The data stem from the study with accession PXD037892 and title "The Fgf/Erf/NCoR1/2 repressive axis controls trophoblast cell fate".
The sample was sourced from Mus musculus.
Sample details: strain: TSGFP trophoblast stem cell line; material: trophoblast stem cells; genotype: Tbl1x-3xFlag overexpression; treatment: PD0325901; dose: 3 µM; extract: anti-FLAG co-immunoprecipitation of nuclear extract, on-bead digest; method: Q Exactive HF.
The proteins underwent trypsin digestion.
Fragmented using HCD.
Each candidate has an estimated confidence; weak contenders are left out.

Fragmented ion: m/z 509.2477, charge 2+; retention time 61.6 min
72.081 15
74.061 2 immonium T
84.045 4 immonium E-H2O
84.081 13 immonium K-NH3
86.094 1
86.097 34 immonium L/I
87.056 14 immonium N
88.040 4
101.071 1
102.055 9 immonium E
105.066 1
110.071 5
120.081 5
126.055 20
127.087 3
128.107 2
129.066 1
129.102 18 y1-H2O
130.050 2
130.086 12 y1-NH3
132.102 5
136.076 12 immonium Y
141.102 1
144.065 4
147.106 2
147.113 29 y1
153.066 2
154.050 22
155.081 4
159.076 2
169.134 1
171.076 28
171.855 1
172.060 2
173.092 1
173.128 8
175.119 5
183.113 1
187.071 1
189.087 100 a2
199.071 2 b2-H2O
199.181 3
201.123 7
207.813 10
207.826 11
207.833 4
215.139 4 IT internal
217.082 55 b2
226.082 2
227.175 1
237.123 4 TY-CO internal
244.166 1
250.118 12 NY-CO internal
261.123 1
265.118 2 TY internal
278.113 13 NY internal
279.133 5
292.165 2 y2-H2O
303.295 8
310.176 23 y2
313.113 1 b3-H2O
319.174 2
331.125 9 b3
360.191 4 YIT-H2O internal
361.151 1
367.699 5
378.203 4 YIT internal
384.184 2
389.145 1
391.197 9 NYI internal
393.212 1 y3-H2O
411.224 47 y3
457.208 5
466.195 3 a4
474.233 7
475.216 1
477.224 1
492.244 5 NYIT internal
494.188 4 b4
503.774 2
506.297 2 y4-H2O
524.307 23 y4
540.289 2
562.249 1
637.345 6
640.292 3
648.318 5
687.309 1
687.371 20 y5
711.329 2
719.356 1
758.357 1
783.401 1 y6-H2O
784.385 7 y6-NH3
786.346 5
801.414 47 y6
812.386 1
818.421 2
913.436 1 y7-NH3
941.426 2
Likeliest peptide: SENYITYK 99%
Modified residues: none
Molecular formula: C46H68N10O16
Intensity explained: 68%
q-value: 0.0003
Neutral mass: 1016.481 Da
Specificity: one end was not made by the enzyme